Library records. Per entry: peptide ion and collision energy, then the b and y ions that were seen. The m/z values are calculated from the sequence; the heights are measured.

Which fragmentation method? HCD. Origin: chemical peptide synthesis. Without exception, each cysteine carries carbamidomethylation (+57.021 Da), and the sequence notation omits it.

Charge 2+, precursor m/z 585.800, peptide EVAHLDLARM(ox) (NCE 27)
166.053 9 = y1, 229.118 17 = b2, 300.155 3 = b3, 322.154 5 = y2, 393.191 11 = y3, 436.226 100 = y7 2+, 437.214 40 = b4, 471.745 96 = y8 2+
503.277 20 = b9 2+, 506.276 23 = y4, 521.279 17 = y9 2+, 550.298 24 = b5, 621.302 70 = y5, 665.325 13 = b6, 734.387 84 = y6, 778.409 5 = b7
849.446 4 = b8, 871.445 23 = y7, 942.483 25 = y8, 1005.548 3 = b9

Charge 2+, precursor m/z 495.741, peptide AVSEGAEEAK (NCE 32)
147.113 6 = y1, 171.113 32 = b2, 218.150 8 = y2, 258.145 5 = b3, 347.193 7 = y3, 410.688 1 = y8 2+, 476.235 6 = y4, 547.272 4 = y5
604.294 38 = y6, 733.336 11 = y7, 820.368 100 = y8

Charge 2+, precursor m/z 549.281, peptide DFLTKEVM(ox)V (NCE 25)
118.086 13 = y1, 263.103 100 = b2, 265.122 32 = y2, 364.190 5 = y3, 367.690 1 = b6 2+, 376.187 26 = b3, 417.224 4 = b7 2+, 418.233 15 = y7 2+
477.234 12 = b4, 490.742 27 = b8 2+, 491.768 2 = y8 2+, 493.233 2 = y4, 621.328 17 = y5, 722.375 75 = y6, 734.372 8 = b6, 833.440 24 = b7
835.459 75 = y7, 980.476 14 = b8

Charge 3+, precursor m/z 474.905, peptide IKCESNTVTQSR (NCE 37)
175.119 9 = y1, 195.608 1 = y3 2+, 242.186 3 = b2, 246.132 2 = y4 2+, 262.151 9 = y2, 366.671 1 = b6 2+, 390.210 13 = y3, 402.217 3 = b3
403.212 1 = y7 2+, 417.195 1 = b7 2+, 491.257 100 = y4, 531.260 1 = b4, 590.326 20 = y5, 618.292 2 = b5, 655.312 1 = y11 2+, 691.373 5 = y6
732.334 3 = b6, 805.416 1 = y7, 833.382 2 = b7, 892.448 1 = y8, 1021.491 1 = y9, 1181.521 1 = y10

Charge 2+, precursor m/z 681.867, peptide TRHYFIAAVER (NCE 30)
175.119 75 = y1, 258.156 36 = b2, 445.238 14 = b7 2+, 474.267 4 = y4, 480.756 29 = b8 2+, 545.304 13 = y5, 553.293 48 = y9 2+, 594.812 5 = b10 2+
631.344 14 = y10 2+, 658.388 14 = y6, 805.457 39 = y7, 818.431 12 = b6, 889.468 4 = b7, 960.505 20 = b8, 968.520 45 = y8, 1059.573 16 = b9
1105.579 100 = y9, 1188.616 46 = b10

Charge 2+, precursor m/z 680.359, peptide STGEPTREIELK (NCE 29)
147.113 32 = y1, 189.087 12 = b2, 246.108 5 = b3, 260.197 52 = y2, 375.151 9 = b4, 389.239 7 = y3, 429.701 1 = b8 2+, 486.243 3 = b9 2+
493.287 22 = y8 2+, 502.324 5 = y4, 550.765 7 = b10 2+, 557.809 3 = y9 2+, 586.320 19 = y10 2+, 607.307 3 = b11 2+, 631.366 1 = y5, 636.843 10 = y11 2+
729.353 3 = b7, 858.395 10 = b8, 888.515 2 = y7, 971.479 14 = b9, 985.568 44 = y8, 1100.522 100 = b10, 1114.610 3 = y9, 1171.632 16 = y10
1213.606 37 = b11

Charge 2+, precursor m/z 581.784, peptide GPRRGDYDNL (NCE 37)
132.102 4 = y1, 246.145 5 = y2, 320.170 59 = b6 2+, 401.701 7 = b7 2+, 459.215 100 = b8 2+, 516.236 12 = b9 2+

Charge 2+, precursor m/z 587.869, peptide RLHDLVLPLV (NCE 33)
118.086 5 = y1, 231.170 11 = y2, 318.185 20 = b5 2+, 328.223 43 = y3, 367.719 18 = b6 2+, 424.261 15 = b7 2+, 441.307 3 = y4, 472.787 6 = b8 2+
522.278 15 = b4, 635.362 16 = b5, 734.431 43 = b6, 847.515 100 = b7, 1057.652 6 = b9

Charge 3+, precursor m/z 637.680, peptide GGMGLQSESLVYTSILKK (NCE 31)
115.050 3 = b2, 147.113 18 = y1, 246.091 14 = b3, 275.208 18 = y2, 303.112 23 = b4, 388.292 12 = y3, 416.196 9 = b5, 426.763 7 = y7 2+
476.297 3 = y8 2+, 501.376 12 = y4, 532.839 3 = y9 2+, 576.355 8 = y10 2+, 588.408 19 = y5, 640.877 4 = y11 2+, 684.393 34 = y12 2+, 689.456 40 = y6
748.422 37 = y13 2+, 760.329 3 = b8, 804.964 17 = y14 2+, 833.475 66 = y15 2+, 852.519 100 = y7, 951.587 52 = y8, 1059.514 3 = b11, 1064.671 13 = y9
1151.703 28 = y10, 1280.746 9 = y11, 1367.778 14 = y12